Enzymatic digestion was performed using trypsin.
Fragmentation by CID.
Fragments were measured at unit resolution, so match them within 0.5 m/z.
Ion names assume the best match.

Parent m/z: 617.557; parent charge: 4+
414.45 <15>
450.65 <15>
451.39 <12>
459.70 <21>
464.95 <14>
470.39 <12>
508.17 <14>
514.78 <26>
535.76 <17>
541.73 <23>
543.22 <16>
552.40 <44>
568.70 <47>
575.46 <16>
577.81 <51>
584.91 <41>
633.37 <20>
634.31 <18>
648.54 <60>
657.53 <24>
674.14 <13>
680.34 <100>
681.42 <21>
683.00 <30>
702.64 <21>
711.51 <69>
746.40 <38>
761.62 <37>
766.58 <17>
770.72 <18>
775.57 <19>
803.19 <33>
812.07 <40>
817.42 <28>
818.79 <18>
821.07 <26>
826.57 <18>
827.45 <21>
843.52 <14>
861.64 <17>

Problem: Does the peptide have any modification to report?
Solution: No reportable modification.

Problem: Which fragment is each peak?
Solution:
  508.17 y3
  680.34 y5
  827.45 y6
  414.45 y6++
  464.95 y7++
  577.81 y9++
  683.00 y11++
  711.51 y12++
  775.57 y13++
  861.64 y15++
  470.39 b4
  633.37 b5
  746.40 b6
  817.42 b7
  552.40 b10++
  657.53 b12++
  770.72 b14++
  821.07 b15++
  648.54 b12-H2O++
  812.07 b15-H2O++
  681.42 y5 isotope

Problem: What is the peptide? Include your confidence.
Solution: RQNAYIATQGPLPETFGDFWR
Match confidence: confident

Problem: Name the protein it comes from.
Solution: Receptor-type tyrosine-protein phosphatase S (Ptprs, B0V2N1, Mus musculus), residues 1416 to 1436; number of other genes with the same peptide: 3.

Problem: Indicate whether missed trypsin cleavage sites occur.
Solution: Missed cleavages: 1; C-terminal to R1.

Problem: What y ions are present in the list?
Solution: y3, y5, y6, y7, y9, y11, y12, y13 and y15.

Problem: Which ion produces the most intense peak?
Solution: That's y5 at m/z 680.34, in other words the last 5 residues (GDFWR), charge 1+.